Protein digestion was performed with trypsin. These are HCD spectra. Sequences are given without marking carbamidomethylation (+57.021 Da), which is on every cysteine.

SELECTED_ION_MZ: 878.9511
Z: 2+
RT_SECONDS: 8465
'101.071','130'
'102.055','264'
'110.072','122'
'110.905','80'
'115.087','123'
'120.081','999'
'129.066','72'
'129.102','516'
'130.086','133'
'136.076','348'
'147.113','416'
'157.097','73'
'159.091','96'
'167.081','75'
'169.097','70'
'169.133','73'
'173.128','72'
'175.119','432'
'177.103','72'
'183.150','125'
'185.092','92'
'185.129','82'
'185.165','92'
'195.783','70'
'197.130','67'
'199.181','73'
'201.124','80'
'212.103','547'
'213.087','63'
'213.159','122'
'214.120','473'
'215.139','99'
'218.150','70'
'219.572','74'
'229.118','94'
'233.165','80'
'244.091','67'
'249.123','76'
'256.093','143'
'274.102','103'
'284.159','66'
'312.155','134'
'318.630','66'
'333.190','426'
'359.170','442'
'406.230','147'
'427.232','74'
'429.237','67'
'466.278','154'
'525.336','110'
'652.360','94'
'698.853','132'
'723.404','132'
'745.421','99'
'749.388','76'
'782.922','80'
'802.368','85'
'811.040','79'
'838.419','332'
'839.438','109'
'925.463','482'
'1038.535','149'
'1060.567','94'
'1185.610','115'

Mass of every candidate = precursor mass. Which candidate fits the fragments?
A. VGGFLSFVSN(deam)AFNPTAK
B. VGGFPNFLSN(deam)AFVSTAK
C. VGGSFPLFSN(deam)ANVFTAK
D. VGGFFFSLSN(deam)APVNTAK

VGGFPNFLSN(deam)AFVSTAK, labeled B.

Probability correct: 0.99
Annotated peaks: 120.081 imm F; 129.102 a2; 130.086 y1-NH3; 147.113 y1; 157.097 b2; 201.124 y2-NH3; 212.103 internal PN; 214.120 b3; 218.150 y2; 256.093 internal SN(deam)A-H2O; 274.102 internal SN(deam)A; 359.170 internal FPN; 406.230 y4; 652.360 y6; 698.853 y13 2+; 723.404 y7; 838.419 y8; 925.463 y9; 1038.535 y10; 1185.610 y11